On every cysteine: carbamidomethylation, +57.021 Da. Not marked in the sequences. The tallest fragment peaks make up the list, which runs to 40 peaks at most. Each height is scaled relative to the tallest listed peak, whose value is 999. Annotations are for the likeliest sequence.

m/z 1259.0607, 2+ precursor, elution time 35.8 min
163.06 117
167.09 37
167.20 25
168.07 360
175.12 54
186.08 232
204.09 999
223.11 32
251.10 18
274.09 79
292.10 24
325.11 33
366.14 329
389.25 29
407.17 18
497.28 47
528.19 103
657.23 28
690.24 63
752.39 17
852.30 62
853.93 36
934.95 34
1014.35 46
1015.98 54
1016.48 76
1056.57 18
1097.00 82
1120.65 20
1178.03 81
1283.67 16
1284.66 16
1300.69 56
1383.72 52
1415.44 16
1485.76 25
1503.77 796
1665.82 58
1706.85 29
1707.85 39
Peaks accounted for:
HexNAc-2H2O oxonium: 168.07
y(1): 175.12
HexNAc-H2O oxonium: 186.08
HexNAc oxonium: 204.09
a(2): 223.11
b(2): 251.10
HexHexNAc oxonium: 366.14
y(3): 389.25
Hex2HexNAc oxonium: 528.19
Y1 2+: 752.39
Y2 2+: 853.93
Y3 2+: 934.95
Y4 2+: 1015.98
Y4 2+ 13C: 1016.48
Y5 2+: 1097.00
Y0: 1300.69
Y1: 1503.77
Y2: 1706.85
Y2 13C: 1707.85
Sequence: SYFSSLNLTIR plus an N-glycan near 1216 Da; its composition is open
How sure: probable
Neutral mass: 2516.107 Da

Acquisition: Proteins were digested with trypsin. The fragments were produced by HCD.